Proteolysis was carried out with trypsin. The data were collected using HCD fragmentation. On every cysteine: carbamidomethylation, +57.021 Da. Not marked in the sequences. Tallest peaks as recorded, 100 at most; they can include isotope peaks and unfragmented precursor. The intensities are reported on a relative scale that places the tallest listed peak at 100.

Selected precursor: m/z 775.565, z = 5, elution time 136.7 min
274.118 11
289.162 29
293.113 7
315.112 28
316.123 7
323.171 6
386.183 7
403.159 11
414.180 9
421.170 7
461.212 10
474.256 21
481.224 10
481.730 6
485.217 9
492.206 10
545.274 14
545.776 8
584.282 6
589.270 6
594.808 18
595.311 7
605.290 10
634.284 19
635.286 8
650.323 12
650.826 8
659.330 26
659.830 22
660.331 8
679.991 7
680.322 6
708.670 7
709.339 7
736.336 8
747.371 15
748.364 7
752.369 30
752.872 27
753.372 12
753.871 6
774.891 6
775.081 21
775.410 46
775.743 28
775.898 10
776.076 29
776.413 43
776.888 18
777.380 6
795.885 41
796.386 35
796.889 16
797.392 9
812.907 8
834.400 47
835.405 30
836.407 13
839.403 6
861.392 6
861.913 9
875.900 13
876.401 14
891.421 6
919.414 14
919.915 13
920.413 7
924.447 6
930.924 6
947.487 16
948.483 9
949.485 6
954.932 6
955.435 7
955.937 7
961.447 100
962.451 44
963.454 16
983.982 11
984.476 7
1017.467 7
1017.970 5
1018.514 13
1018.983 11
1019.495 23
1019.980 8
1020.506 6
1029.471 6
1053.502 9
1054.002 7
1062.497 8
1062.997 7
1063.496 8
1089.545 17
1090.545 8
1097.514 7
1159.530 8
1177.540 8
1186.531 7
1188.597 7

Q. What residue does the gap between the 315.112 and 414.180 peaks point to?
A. Here the gap is 99.068, a match for valine (V) with its residue mass of 99.068.

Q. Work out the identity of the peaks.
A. 289.16 = y2 +NR, 461.21 = y4 +GD, 589.27 = y5 +Q, 736.34 = y6 +F, 961.45 = y8 +PQ, 481.22 = y8^2+, 1089.55 = y9 +K, 545.27 = y9^2+, 1188.60 = y10 +V, 594.81 = y10^2+, 659.33 = y11^2+ +E, 752.37 = y12^2+ +W, 795.89 = y13^2+ +S, 875.90 = y14^2+ +C, 919.41 = y15^2+ +S, 954.93 = y16^2+ +A, 1097.51 = y28^3+, 315.11 = b3 +GPC, 414.18 = b4 +V, 485.22 = b5 +A, 584.28 = b6 +V, 1018.98 = b19^2+, 1062.50 = b20^2+ +S, 708.67 = b20^3+, 650.32 = y11-H2O^2+, 1053.50 = b20-H2O^2+, 386.18 = a4, 274.12 = internal-SW, 403.16 = internal-SWE, 481.73 = y8^2+ isotope, 545.78 = y9^2+ isotope, 595.31 = y10^2+ isotope, 650.83 = y11-H2O^2+ isotope, 659.83 = y11^2+ isotope, 660.33 = y11^2+ 2nd isotope, 752.87 = y12^2+ isotope, 753.37 = y12^2+ 2nd isotope, 753.87 = y12^2+ 3rd isotope, 796.39 = y13^2+ isotope, 796.89 = y13^2+ 2nd isotope, 797.39 = y13^2+ 3rd isotope, 876.40 = y14^2+ isotope, 919.92 = y15^2+ isotope, 920.41 = y15^2+ 2nd isotope, 955.44 = y16^2+ isotope, 955.94 = y16^2+ 2nd isotope, 962.45 = y8 isotope, 963.45 = y8 2nd isotope, 1054.00 = b20-H2O^2+ isotope, 1063.00 = b20^2+ isotope, 1063.50 = b20^2+ 2nd isotope, 1090.55 = y9 isotope

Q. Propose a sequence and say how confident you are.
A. {"GPCVAVLEDHDKHVFGGFASCSWEVKPQFQGDNR": 0.99}

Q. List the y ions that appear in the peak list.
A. y2, y4, y5, y6, y8, y9, y10, y11, y12, y13, y14, y15, y16 and y28.

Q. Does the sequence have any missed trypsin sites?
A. It contains 1, located after K12.